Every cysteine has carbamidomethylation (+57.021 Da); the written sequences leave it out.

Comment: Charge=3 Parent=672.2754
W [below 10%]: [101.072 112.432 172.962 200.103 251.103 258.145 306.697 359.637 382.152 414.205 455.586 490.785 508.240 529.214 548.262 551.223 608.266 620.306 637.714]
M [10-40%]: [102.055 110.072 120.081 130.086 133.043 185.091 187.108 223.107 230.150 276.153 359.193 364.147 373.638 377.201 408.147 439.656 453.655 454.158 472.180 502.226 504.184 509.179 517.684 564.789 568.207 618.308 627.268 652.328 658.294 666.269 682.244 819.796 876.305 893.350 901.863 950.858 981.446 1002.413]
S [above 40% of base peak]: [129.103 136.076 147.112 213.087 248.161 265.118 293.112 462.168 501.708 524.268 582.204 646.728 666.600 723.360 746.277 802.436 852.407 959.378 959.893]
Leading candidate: PDCRGCCQEEAQFETK (prob. 0.99)
Formula: C79H123N25O31S3; Calculated mass: 2013.7979 Da; Mass error: +3.2 ppm; Bonds covered: 13 of 15; Residues whose order the peaks leave open: C3-R4, G5-C6
Peaks accounted for: [(101.072, "immonium Q"), (102.055, "immonium E"), (120.081, "immonium F"), (129.103, "y1-H2O"), (130.086, "y1-NH3"), (133.043, "immonium C(cam)"), (147.112, "y1"), (185.091, "a2"), (200.103, "int. AQ"), (213.087, "b2"), (230.150, "y2-H2O"), (248.161, "y2"), (359.193, "y3-H2O"), (373.638, "b6++"), (377.201, "y3"), (453.655, "b7++"), (509.179, "b8-NH3++"), (517.684, "b8++"), (524.268, "y4"), (529.214, "b4"), (582.204, "b9++"), (637.714, "b10-H2O++"), (646.728, "b10++"), (652.328, "y5"), (666.269, "precursor-H2O+++"), (666.600, "precursor-NH3+++"), (682.244, "b11++"), (723.360, "y6"), (746.277, "b6"), (819.796, "b13++"), (852.407, "y7"), (893.350, "y14-NH3++"), (901.863, "y14++"), (950.858, "y15-NH3++"), (959.378, "y15++"), (981.446, "y8")]

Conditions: The material is from Homo sapiens. Which fragmentation method? HCD.